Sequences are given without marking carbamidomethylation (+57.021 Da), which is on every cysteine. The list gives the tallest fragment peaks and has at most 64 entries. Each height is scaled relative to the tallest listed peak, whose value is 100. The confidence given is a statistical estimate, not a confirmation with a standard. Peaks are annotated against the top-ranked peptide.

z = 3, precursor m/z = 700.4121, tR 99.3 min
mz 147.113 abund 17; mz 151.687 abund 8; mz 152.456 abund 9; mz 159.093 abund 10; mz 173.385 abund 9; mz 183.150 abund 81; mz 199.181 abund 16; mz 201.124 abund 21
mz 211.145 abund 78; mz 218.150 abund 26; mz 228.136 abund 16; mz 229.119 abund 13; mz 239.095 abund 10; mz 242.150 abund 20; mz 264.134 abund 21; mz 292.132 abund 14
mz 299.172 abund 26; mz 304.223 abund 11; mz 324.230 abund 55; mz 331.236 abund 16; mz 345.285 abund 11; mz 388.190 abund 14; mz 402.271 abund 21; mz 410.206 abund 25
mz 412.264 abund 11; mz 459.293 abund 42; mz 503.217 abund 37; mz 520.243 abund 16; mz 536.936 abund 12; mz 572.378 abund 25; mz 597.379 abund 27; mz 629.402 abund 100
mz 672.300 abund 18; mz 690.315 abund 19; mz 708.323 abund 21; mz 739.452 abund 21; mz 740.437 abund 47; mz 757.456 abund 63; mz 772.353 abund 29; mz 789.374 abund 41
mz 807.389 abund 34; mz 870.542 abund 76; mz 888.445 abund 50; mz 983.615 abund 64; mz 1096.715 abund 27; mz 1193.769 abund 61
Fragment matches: y1 at 147.113; y2 at 218.150; y3 at 331.236; y4 at 402.271; y5 at 459.293; y6 at 572.378; y7 at 629.402; y8 at 757.456; y9 at 870.542; y10 at 983.615; y11 at 1096.715; y12 at 1193.769; y12^2 at 597.379; b2 at 292.132; b4 at 520.243; b6 at 708.323; b7 at 807.389; y2-NH3 at 201.124; y8-NH3 at 740.437; b3-NH3 at 388.190; b4-NH3 at 503.217; b6-H2O at 690.315; b7-H2O at 789.374; b8-H2O at 888.445; a2 at 264.134; PI-CO internal at 183.150; PI internal at 211.145; GLG internal at 228.136; LD internal at 229.119; LQ internal at 242.150; LQG internal at 299.172; PIL internal at 324.230
Top candidate: QYLDSTVVPILLQGLGALAK (secure, 99%)
Molecular formula: C97H163N23O28
Theoretical neutral mass: 2098.2038 Da
Mass error: +5.1 ppm
Matched intensity: 86%
Bonds covered: 16 of 19
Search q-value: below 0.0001
Observed mass: 2098.214 Da
Stretches of unproven order: Q1-Y2, L3-D4, S5-T6

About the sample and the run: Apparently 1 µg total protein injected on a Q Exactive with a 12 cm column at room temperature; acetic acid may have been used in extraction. Digestion enzyme: trypsin. Fragmented by HCD.